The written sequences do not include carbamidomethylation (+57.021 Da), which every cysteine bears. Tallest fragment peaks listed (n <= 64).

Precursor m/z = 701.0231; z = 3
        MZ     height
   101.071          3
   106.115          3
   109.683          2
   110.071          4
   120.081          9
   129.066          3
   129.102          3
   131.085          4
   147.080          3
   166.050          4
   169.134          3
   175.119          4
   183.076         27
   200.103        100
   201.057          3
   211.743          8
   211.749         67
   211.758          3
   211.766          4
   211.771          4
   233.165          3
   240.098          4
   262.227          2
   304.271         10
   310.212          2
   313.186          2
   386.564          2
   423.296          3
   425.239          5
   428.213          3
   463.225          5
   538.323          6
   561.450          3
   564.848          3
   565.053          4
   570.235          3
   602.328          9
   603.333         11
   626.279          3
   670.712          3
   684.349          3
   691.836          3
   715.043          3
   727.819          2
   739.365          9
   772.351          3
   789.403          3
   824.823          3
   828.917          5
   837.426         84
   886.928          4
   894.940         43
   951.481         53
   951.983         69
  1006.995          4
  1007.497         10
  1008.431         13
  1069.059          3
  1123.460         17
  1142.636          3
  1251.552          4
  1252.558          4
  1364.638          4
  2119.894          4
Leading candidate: AQIDPVLLKN(deam)SSQQDNSSR - near certain
PTMs: deamidation on N10; Mass error: +1.3 ppm; Matched intensity: 67%; Stretches of unproven order: A1-Q2, P5-V6, S11-D15, N16-S18
Interpreted peaks: 101.07 = imm Q, 175.12 = y1, 183.08 = b2-NH3, 200.10 = b2, 310.21 = int PVL, 313.19 = b3, 423.30 = int PVLL, 425.24 = int IDPV, 428.21 = b4, 463.23 = y4, 626.28 = y11++, 739.37 = y13++, 828.92 = y15-NH3++, 837.43 = y15++, 894.94 = y16++, 951.48 = y17++, 951.98 = y17++ isotope, 1007.00 = y18-NH3++, 1008.43 = y9, 1123.46 = y10, 1251.55 = y11, 1252.56 = y11 isotope, 1364.64 = y12

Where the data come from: Sample origin: Homo sapiens. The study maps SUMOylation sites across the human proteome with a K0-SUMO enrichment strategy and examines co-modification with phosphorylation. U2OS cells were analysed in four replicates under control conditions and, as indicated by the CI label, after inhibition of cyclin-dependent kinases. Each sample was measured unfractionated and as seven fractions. Recorded for this sample: strain: U2OS; material: cells; extract: SUMO-modified peptides enriched; method: Q Exactive HF, fractionated; fraction: fraction 2. Digest: trypsin. The data were collected using HCD fragmentation.